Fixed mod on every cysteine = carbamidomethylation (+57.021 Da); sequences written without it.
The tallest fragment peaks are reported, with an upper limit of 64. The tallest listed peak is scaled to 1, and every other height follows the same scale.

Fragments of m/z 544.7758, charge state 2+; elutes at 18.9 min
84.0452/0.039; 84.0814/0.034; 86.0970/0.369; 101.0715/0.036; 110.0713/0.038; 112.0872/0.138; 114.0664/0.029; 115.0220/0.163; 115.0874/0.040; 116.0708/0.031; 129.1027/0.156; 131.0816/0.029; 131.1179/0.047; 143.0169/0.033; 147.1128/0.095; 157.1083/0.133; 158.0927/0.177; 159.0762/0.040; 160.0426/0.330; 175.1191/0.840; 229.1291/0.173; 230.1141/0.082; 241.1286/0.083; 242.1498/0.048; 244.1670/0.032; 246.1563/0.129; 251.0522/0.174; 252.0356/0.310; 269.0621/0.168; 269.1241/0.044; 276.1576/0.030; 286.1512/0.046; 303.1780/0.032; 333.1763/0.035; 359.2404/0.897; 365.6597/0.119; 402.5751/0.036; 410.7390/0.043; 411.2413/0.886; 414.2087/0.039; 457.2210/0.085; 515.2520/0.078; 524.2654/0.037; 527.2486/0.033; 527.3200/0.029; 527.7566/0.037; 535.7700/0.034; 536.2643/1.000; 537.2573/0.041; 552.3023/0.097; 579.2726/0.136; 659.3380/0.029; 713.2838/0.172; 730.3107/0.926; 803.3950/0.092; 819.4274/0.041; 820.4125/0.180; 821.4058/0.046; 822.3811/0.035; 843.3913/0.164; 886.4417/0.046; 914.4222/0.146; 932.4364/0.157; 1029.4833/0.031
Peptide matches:
1) REQSNDIAR (confidence 99%)
Calculated mass: 1087.5370 Da
Bond coverage: 6 of 8
Order not fixed by the main ion series: S4-D6
Matched peaks:
536.26  parent-NH3^2+
730.31  b6
359.24  y3
175.12  y1
86.10  immonium L/I
158.09  y1-NH3
229.13  y2-NH3
713.28  b6-NH3
843.39  b7
932.44  y8
914.42  b8
112.09  immonium R-NH3
157.11  y1-H2O
246.16  y2
365.66  b6^2+
803.40  y7
886.44  a8
286.15  b2
269.12  b2-NH3
414.21  b3
84.05  immonium E-H2O
101.07  immonium Q
535.77  parent-H2O^2+

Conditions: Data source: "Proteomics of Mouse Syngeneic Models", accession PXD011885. Sample source (organism): Mus musculus. Recorded for this sample: strain: EMT6; tumor type: breast cancer; extract: membrane-enriched fraction. The enzyme used for digestion was trypsin. Precursors were fragmented using HCD; instrument: Q Exactive.